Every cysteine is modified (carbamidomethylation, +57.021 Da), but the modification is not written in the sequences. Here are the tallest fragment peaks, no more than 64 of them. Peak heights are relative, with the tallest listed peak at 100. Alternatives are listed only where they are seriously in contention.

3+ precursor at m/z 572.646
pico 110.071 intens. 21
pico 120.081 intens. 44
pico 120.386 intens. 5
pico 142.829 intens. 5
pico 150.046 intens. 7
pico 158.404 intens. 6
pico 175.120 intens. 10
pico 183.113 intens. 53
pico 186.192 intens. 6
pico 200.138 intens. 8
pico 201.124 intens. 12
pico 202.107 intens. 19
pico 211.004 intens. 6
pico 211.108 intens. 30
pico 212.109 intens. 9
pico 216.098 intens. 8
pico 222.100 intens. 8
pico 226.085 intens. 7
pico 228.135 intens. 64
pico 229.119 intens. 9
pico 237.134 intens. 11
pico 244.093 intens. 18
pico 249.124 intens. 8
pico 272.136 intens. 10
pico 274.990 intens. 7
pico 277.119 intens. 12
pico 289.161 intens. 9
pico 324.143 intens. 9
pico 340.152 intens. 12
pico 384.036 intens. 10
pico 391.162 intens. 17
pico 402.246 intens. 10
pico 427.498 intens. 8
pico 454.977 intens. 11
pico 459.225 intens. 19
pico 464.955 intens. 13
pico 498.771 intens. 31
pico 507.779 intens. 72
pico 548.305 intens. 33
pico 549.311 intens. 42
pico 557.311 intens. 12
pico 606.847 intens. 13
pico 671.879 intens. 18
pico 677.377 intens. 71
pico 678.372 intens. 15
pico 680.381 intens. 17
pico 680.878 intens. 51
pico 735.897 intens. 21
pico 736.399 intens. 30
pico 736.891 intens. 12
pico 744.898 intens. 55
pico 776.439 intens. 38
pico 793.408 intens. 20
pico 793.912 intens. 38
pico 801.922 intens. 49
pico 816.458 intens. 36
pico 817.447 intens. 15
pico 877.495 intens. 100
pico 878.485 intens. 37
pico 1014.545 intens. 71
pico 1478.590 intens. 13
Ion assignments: y1 = 175.120, y2 = 289.161, y3 = 402.246, y4 = 549.311, y5 = 677.377, y6 = 776.439, y7 = 877.495, y8 = 1014.545, y8++ = 507.779, y9++ = 557.311, y10++ = 606.847, y11++ = 680.381, y12++ = 744.898, y13++ = 801.922, b2 = 228.135, y2-NH3 = 272.136, y8-H2O++ = 498.771, y9-H2O++ = 548.305, y11-NH3++ = 671.879, y12-H2O++ = 735.897, y12-NH3++ = 736.399, y13-NH3++ = 793.408, b2-NH3 = 211.108, b3-NH3 = 340.152, a2 = 200.138, int(TV-H2O) = 183.113, int(TV) = 201.124, int(NQ(deam)-CO) = 216.098, int(VH) = 237.134, int(NQ(deam)) = 244.093, int(Q(deam)F-CO) = 249.124, int(Q(deam)F) = 277.119, int(NQ(deam)F) = 391.162, imm H = 110.071, imm F = 120.081, b2-NH3 iso1 = 212.109, y13-NH3++ iso1 = 793.912
Best hit: LNQ(deam)FVVHTVQFLNR
Match probability: 0.99
Modifications: deamidation on Q3; Chemical formula: C79H122N22O21; Calculated mass: 1714.9155 Da; Explained intensity: 77%; Backbone bonds with an ion: 13 of 13; Protein match: WASH complex subunit 3 (WASHC3, Q9Y3C0); Measured neutral mass: 1714.916 Da; Order taken from the database: none

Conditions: organism=Homo sapiens. The peptide ions were fragmented by HCD.